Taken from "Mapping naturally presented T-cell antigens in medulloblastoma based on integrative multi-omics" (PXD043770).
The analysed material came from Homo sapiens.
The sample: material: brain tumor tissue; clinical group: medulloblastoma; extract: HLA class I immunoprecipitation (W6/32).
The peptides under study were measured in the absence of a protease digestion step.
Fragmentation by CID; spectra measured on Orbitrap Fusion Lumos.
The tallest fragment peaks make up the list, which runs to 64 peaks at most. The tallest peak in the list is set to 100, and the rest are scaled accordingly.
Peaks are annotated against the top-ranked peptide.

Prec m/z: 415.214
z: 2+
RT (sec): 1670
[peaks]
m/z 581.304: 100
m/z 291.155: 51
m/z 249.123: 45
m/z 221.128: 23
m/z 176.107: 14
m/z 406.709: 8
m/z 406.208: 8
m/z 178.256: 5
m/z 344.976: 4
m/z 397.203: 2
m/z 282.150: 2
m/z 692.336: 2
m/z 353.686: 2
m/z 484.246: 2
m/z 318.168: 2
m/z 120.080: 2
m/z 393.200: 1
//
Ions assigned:
120.080: immonium F
221.128: a(2)
249.123: b(2)
282.150: y(6)-18^2
291.155: y(6)^2
318.168: b(6)-18^2
353.686: b(7)-18^2
406.208: precursor-18^2
406.709: precursor-18^2+i
484.246: y(5)
581.304: y(6)
Assignment: FTPAVHAS [0.90]
Modifications: none; Molecular formula: C38H56N10O11; Matched intensity: 89%; Bonds covered: 2 of 7; Measured neutral mass: 828.413 Da